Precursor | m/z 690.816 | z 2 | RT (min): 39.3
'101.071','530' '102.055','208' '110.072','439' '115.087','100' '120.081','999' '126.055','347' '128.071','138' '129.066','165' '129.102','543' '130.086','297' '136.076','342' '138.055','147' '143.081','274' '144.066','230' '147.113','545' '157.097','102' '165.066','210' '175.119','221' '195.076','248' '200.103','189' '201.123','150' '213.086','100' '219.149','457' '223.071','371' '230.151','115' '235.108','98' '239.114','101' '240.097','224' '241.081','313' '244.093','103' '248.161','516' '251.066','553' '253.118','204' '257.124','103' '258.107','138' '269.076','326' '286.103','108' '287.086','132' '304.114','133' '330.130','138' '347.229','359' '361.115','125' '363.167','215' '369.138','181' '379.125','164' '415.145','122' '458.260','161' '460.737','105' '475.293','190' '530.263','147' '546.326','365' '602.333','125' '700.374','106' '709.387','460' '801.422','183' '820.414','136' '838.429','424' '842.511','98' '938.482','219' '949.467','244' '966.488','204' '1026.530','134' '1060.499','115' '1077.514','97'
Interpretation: (+42.01)-EDQQEYAQVTK [highly likely, 90%]
Elemental formula: C58H89N15O24; Explained intensity: 43%; Bond coverage: 8 of 10; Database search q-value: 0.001; Protein match: Eukaryotic translation initiation factor 4C (eIF1A, Q9NJB4); Organism: Drosophila melanogaster; Order not fixed by the main ion series: E1-D2, A7-Q8
Fragment matches:
m/z 147.113: y_1
m/z 248.161: y_2
m/z 347.229: y_3
m/z 546.326: y_5
m/z 709.387: y_6
m/z 838.429: y_7
m/z 966.488: y_8
m/z 287.086: b_2
m/z 415.145: b_3
m/z 129.102: y_1-H2O
m/z 130.086: y_1-NH3
m/z 230.151: y_2-H2O
m/z 458.260: y_4-NH3
m/z 820.414: y_7-H2O
m/z 949.467: y_8-NH3
m/z 1077.514: y_9-NH3
m/z 269.076: b_2-H2O
m/z 144.066: a_1
m/z 363.167: YAQ internal
m/z 101.071: Q immonium
m/z 102.055: E immonium
m/z 136.076: Y immonium

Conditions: Derived from Drosophila melanogaster. Cleaved with trypsin. Acquired on Q Exactive with HCD.